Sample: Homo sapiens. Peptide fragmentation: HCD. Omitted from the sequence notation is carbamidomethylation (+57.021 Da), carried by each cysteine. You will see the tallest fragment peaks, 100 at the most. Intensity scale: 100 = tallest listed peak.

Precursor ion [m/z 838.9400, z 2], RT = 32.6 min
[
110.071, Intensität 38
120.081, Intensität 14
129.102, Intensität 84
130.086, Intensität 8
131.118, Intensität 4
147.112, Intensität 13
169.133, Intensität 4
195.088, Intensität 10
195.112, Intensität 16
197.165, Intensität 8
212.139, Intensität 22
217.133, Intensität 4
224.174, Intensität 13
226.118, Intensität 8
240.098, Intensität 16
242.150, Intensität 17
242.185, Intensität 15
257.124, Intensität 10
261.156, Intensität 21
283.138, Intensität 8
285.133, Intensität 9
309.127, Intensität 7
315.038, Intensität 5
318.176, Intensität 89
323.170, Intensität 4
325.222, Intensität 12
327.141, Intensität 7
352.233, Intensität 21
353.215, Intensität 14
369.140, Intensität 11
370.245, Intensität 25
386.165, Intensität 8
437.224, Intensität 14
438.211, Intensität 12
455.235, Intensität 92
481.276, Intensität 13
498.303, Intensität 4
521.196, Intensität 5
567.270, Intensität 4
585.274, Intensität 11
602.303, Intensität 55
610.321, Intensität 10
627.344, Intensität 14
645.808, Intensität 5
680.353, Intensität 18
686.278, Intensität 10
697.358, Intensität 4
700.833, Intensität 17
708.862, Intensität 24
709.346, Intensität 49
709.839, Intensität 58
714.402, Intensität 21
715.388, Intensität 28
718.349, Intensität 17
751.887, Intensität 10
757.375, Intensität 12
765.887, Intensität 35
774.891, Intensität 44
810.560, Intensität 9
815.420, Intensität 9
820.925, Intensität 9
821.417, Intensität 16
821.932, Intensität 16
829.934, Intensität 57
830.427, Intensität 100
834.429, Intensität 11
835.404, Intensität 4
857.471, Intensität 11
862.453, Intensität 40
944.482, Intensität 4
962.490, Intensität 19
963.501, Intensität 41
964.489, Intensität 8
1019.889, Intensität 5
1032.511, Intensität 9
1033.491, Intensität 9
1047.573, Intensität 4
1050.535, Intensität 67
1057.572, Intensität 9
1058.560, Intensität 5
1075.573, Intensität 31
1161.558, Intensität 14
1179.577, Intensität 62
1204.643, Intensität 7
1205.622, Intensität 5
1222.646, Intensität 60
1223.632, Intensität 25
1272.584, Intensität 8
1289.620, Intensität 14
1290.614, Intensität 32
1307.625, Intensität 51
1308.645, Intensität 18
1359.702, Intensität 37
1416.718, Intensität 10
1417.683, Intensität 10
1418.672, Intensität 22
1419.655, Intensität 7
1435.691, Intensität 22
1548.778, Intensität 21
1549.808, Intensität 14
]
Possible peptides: {"KLQQESTFLFHGNK": "very high, 99%"}
Mods: none | Elemental formula: C76H117N21O22 | Mass error: -1.6 ppm | Explained intensity: 81% | Cleavages seen: 13 of 13 | Observed mass: 1675.865 Da | Residues the ladder does not order: none
Matched peaks: 110.071: immonium H, 120.081: immonium F, 129.102: y1-H2O, 130.086: y1-NH3, 147.112: y1, 195.088: internal HG, 224.174: b2-H2O, 242.150: internal LQ, 242.185: b2, 257.124: internal QQ, 261.156: y2, 285.133: internal FH, 309.127: internal HGN, 318.176: y3, 352.233: b3-H2O, 353.215: b3-NH3, 370.245: b3, 386.165: internal QQE, 437.224: y4-H2O, 438.211: y4-NH3, 455.235: y4, 481.276: b4-NH3, 498.303: b4, 585.274: y5-NH3, 602.303: y5, 610.321: b5-NH3, 627.344: b5, 645.808: y11-NH3^2+, 680.353: b11^2+, 708.862: b12^2+, 709.346: y12-H2O^2+, 709.839: y12-NH3^2+, 715.388: y6, 718.349: y12^2+, 757.375: b13-NH3^2+, 765.887: b13^2+, 774.891: y13^2+, 815.420: b7, 829.934: precursor-H2O^2+, 830.427: precursor-NH3^2+, 862.453: y7, 944.482: b8-H2O, 962.490: b8, 963.501: y8, 1050.535: y9, 1057.572: b9-H2O, 1075.573: b9, 1161.558: y10-H2O, 1179.577: y10, 1204.643: b10-H2O, 1205.622: b10-NH3, 1222.646: b10, 1289.620: y11-H2O, 1290.614: y11-NH3, 1307.625: y11, 1359.702: b11, 1416.718: b12, 1417.683: y12-H2O, 1418.672: y12-NH3, 1435.691: y12, 1548.778: y13